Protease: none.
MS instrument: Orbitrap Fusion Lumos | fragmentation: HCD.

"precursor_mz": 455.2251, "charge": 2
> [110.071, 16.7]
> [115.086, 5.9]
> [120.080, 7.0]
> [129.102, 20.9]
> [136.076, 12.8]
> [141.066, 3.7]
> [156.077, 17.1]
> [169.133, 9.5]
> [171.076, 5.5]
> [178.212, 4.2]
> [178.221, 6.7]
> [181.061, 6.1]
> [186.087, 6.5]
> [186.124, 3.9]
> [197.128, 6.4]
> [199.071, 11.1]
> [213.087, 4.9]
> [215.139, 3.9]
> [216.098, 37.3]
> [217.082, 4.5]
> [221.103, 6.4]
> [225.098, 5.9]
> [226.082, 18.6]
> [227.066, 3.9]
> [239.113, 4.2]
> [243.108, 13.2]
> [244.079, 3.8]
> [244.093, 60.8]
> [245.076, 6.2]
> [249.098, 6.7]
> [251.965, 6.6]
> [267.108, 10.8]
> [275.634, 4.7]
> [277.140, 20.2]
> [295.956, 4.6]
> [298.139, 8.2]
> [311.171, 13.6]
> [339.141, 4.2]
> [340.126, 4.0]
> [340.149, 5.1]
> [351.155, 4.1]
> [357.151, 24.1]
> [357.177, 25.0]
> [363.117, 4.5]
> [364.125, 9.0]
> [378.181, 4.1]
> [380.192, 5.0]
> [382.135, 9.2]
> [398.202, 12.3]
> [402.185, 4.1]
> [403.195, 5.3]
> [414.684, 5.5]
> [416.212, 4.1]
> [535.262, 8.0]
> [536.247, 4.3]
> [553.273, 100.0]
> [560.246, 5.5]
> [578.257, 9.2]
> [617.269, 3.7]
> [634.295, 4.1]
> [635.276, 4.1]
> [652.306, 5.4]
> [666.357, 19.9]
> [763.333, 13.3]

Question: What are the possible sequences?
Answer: NELPVNSH (0.99)

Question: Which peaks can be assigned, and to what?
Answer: immonium H (110.07); y1 (156.08); int. PV-CO (169.13); int. PV (197.13); a2 (216.10); y2-H2O (225.10); b2-H2O (226.08); b2-NH3 (227.07); y2 (243.11); b2 (244.09); y5(2+) (277.14); int. PVN (311.17); y3-H2O (339.14); y3-NH3 (340.13); b3-NH3 (340.15); y3 (357.15); b3 (357.18); y7(2+) (398.20); y5-H2O (535.26); y5-NH3 (536.25); y5 (553.27); y6 (666.36)

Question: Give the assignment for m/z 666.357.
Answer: m/z 666.357, ion y6, the last 6 residues (LPVNSH), charge 1+.

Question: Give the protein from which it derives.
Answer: Ataxin-7 (ATXN7, O15265), residues 812 to 819.

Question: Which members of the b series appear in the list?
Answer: b2 and b3.

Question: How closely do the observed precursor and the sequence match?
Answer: The m/z should be 455.2249 in theory, so the error is +0.5 ppm.